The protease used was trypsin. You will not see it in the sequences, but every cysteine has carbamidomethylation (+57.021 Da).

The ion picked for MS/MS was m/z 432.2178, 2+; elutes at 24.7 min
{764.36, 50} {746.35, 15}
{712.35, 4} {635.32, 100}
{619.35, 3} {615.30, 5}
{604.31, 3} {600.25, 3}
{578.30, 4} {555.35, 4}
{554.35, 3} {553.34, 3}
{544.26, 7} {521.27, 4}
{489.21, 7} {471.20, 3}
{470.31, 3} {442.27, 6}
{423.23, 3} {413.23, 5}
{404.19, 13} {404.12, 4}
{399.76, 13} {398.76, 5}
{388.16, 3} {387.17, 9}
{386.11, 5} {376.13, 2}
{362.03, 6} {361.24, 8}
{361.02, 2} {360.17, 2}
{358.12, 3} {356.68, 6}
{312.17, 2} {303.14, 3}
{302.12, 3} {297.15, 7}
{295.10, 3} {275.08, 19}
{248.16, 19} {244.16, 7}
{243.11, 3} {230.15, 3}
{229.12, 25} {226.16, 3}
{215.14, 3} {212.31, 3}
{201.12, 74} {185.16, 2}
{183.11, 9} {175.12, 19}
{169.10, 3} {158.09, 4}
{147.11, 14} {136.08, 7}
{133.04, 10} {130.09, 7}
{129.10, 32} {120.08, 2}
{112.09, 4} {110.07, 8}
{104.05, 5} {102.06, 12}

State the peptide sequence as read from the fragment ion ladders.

A precursor at m/z 432.2178 with charge 2+ means a neutral mass of 862.421 Da.

y ladder as read from the C-terminus, with water plus a proton (19.018) as the base:
y1 147.11: +128.09 = K
y2 248.16: +101.05 = T
y3 361.24: +113.08 = L/I
y4 521.27: +160.03 = C(+57.02)
y5 578.30: +57.03 = G
y6 635.32: +57.02 = G
y7 764.36: +129.04 = E
From the last y ion to the intact peptide (MH+): 99.07 = V

The peptide assignment is VEGGCITK, for which the calculated mass is 862.422 Da. The masses do not tell L from I, so that choice is not read from the ladders.

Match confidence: 0.99
Peak labels:
102.06 → immonium E
129.10 → y1-H2O
130.09 → y1-NH3
133.04 → immonium C(cam)
147.11 → y1
201.12 → a2
215.14 → internal IT
229.12 → b2
230.15 → y2-H2O
248.16 → y2
275.08 → internal GGC
361.24 → y3
388.16 → internal GGCI
404.12 → internal EGGC
521.27 → y4
578.30 → y5
635.32 → y6
746.35 → y7-H2O
764.36 → y7